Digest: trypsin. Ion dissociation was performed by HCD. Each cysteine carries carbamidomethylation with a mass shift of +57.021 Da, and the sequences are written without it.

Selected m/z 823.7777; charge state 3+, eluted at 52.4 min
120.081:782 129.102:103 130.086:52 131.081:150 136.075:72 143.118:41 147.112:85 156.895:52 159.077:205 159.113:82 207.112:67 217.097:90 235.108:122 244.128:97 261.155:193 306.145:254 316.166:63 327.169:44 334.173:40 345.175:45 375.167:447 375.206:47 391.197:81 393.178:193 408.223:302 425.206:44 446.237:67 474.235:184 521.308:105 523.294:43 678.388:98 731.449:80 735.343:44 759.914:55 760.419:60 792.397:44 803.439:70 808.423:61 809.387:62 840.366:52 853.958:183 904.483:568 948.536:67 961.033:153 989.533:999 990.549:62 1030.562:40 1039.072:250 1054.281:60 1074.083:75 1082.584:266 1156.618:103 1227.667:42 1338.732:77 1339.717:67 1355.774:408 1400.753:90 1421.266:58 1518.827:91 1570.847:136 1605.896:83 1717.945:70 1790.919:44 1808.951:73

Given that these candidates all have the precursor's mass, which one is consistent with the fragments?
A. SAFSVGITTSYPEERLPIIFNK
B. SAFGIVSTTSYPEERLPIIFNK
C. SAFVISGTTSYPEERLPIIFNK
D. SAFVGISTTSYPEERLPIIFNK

A.

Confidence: good, 90%
Marked peaks:
ion	m/z
imm. F	120.081
y1-H2O	129.102
y1-NH3	130.086
y2++	131.081
imm. Y	136.075
y1	147.112
b2	159.077
internal FS-CO	207.112
internal FS-H2O	217.097
internal FS	235.108
y2-NH3	244.128
y2	261.155
b3	306.145
internal FSV-H2O	316.166
internal FSV	334.173
b4-H2O	375.167
y3-NH3	391.197
b4	393.178
y3	408.223
b5-H2O	474.235
y4	521.308
y11++	678.388
y6	731.449
y12++	759.914
y12++ isotope	760.419
y13++	803.439
y14++	853.958
y15++	904.483
y16++	961.033
y17++	989.533
y18-NH3++	1030.562
y18++	1039.072
y19-NH3++	1074.083
y19++	1082.584
y11-NH3	1338.732
y11	1355.774
y12	1518.827
y15-NH3	1790.919